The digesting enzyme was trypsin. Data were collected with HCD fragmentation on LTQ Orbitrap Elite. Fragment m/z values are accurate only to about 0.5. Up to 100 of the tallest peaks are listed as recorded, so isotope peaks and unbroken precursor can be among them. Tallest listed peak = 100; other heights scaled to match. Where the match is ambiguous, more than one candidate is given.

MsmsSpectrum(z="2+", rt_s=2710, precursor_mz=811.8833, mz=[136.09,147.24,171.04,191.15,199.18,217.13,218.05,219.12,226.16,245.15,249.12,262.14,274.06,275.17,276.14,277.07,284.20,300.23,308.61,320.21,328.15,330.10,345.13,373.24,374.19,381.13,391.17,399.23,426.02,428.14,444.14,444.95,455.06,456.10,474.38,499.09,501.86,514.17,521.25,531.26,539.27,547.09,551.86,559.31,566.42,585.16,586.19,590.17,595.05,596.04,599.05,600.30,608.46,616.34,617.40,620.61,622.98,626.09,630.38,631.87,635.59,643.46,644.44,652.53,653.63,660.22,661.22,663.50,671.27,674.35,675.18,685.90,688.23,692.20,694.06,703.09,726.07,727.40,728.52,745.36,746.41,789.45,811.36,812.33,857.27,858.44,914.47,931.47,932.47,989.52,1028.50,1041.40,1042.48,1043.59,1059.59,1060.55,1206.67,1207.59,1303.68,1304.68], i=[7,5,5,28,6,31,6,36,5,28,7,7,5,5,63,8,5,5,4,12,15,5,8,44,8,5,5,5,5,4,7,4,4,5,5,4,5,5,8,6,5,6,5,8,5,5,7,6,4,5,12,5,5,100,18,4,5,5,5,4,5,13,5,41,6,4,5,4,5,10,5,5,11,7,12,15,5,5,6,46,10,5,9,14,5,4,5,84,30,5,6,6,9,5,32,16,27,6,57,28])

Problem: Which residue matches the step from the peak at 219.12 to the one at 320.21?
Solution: That is a gap of 101.09, so it matches threonine (T) (residue mass 101.05).

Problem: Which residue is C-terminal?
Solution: Arginine, i.e. R.

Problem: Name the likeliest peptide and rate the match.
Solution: {"AFTPFQWEPQDTR": "99%"}

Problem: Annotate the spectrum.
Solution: 276.14 y2 +TR, 391.17 y3 +D, 616.34 y5 +PQ, 745.36 y6 +E, 931.47 y7 +W, 1059.59 y8 +Q, 1206.67 y9 +F, 1303.68 y10 +P, 652.53 y10 2+, 703.09 y11 2+ +T, 219.12 b2 +AF, 320.21 b3 +T, 727.40 y6-H2O, 914.47 y7-NH3, 1042.48 y8-NH3, 643.46 y10-H2O 2+, 694.06 y11-H2O 2+, 399.23 b4-H2O, 674.35 b6-H2O, 989.52 b8-H2O, 191.15 a2, 373.24 y6 2+ or y3-H2O, 617.40 y5 M+1, 675.18 b6-H2O M+1, 746.41 y6 M+1, 932.47 y7 M+1, 1043.59 y8-NH3 M+1, 1060.55 y8 M+1, 1207.59 y9 M+1, 1304.68 y10 M+1